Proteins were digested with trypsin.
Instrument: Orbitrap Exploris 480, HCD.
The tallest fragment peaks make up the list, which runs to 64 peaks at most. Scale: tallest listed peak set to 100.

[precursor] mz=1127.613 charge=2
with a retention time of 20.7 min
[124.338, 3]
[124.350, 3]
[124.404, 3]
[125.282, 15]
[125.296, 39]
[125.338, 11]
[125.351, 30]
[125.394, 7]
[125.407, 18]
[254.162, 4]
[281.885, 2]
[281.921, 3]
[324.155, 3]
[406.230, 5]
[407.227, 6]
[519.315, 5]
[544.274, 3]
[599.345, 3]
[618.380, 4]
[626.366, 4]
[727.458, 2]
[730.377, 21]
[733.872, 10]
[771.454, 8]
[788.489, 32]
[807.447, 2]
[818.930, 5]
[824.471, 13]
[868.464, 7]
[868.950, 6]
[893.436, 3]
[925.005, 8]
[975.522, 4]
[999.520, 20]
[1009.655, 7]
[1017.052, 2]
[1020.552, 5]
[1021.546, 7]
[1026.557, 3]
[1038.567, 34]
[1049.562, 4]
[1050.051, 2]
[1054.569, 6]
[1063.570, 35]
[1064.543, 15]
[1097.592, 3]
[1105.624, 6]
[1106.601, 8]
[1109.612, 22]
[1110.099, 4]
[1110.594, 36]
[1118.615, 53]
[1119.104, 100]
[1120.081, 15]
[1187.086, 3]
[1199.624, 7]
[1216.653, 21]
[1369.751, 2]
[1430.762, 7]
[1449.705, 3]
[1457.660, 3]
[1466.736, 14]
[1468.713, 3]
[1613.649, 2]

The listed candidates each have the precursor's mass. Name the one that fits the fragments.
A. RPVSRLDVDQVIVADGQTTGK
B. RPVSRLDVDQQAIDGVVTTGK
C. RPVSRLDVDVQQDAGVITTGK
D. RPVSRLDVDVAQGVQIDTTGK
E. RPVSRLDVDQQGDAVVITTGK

E, peptide RPVSRLDVDQQGDAVVITTGK. Count of matched b and y ions: 10 for A, 10 for B, 14 for C, 10 for D and 17 for E.

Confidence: 0.99
Marked peaks: 406.230: y4; 519.315: y5; 618.380: y6; 788.489: y8; 1216.653: y12; 1430.762: y14; 1049.562: y20²⁺; 254.162: b2; 824.471: b7; 1038.567: b9; 1466.736: b13; 733.872: b13²⁺; 818.930: b15²⁺; 868.464: b16²⁺; 925.005: b17²⁺; 975.522: b18²⁺; 1054.569: b20²⁺; 771.454: y8-NH3; 1199.624: y12-NH3; 807.447: b7-NH3; 1020.552: b9-H2O; 1021.546: b9-NH3; 1449.705: b13-NH3; 1017.052: b19-H2O²⁺; 1118.615: parent-H2O²⁺; 1119.104: parent-NH3²⁺